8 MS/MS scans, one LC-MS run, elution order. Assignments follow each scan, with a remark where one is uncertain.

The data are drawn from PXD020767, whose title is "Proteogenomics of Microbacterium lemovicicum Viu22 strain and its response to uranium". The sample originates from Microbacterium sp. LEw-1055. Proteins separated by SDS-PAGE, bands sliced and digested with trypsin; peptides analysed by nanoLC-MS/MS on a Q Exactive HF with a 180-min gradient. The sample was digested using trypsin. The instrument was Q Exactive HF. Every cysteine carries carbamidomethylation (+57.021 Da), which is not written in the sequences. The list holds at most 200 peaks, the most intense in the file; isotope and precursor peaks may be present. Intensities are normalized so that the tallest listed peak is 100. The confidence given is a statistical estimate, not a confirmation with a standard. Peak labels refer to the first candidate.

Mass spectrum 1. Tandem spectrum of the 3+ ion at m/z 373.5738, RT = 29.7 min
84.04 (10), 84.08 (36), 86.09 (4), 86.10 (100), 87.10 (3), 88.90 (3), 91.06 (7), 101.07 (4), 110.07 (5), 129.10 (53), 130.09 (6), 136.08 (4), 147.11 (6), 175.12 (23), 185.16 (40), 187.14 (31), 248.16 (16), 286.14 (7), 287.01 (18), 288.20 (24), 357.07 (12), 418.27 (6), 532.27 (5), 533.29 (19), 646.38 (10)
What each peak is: nothing assigned
Suggested sequence: none found

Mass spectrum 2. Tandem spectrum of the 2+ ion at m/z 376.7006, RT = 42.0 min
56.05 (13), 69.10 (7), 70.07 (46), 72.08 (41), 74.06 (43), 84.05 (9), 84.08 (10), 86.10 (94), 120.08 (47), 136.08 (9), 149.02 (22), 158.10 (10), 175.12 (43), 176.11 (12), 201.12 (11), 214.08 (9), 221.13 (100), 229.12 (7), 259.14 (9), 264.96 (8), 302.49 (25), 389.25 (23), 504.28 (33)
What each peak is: nothing assigned
Suggested sequence: none found

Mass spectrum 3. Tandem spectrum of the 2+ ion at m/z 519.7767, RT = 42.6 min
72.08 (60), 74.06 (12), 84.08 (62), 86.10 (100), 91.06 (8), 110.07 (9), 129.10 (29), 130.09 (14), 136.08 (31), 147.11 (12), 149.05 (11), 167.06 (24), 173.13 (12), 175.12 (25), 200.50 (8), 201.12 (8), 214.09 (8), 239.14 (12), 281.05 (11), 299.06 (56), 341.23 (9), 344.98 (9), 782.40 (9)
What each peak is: nothing assigned
Suggested sequence: none found

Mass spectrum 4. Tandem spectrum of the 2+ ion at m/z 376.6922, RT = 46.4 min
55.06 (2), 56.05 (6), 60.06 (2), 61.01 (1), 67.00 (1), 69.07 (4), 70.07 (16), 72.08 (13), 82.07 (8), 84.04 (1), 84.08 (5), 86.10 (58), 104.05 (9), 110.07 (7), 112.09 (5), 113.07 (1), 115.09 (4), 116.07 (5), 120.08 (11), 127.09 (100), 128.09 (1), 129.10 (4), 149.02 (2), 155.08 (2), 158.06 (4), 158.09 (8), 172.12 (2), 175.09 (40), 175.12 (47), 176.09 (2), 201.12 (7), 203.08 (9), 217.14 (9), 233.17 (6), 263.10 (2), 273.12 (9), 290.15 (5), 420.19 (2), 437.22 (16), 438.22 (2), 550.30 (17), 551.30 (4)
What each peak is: nothing assigned
Suggested sequence: unidentified

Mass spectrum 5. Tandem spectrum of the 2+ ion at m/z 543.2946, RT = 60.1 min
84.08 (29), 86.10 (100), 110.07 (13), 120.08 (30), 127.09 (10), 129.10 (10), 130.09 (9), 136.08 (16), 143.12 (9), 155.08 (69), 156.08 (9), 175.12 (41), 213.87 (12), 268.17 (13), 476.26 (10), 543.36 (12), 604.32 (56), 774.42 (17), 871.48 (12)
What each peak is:
ion	m/z
imm(L/I)	86.10
internal PG-CO	127.09
internal PG	155.08
internal PG iso1	156.08
y1	175.12
internal PGL	268.17
y4	476.26
y6	604.32
y8	774.42
y9	871.48
Suggested sequence: VDPGLGAGMIR
How sure: probable, 90%
Bonds covered: 5 of 10

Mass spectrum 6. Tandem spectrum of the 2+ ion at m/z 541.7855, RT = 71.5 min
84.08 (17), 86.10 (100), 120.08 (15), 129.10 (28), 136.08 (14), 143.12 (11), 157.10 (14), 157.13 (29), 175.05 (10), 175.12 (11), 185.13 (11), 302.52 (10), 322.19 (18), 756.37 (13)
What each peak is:
ion	m/z
imm(F)	120.08
a2	129.10
b2	157.10
y1	175.12
y2	322.19
y6	756.37
Suggested sequence: VGVAAFSEFR
How sure: probable, 90%
Bonds covered: 4 of 9

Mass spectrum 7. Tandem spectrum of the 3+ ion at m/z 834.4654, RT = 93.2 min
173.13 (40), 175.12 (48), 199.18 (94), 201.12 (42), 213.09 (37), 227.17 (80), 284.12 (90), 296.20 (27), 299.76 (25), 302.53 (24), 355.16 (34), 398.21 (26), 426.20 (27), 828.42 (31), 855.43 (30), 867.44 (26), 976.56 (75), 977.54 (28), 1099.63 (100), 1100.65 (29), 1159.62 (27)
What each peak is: nothing assigned
Suggested sequence: unassigned

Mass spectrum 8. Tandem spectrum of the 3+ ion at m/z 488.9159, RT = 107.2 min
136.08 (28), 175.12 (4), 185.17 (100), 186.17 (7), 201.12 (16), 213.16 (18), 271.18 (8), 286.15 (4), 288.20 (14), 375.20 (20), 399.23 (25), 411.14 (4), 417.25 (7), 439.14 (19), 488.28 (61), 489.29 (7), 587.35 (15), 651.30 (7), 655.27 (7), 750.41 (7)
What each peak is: nothing assigned
Suggested sequence: unidentified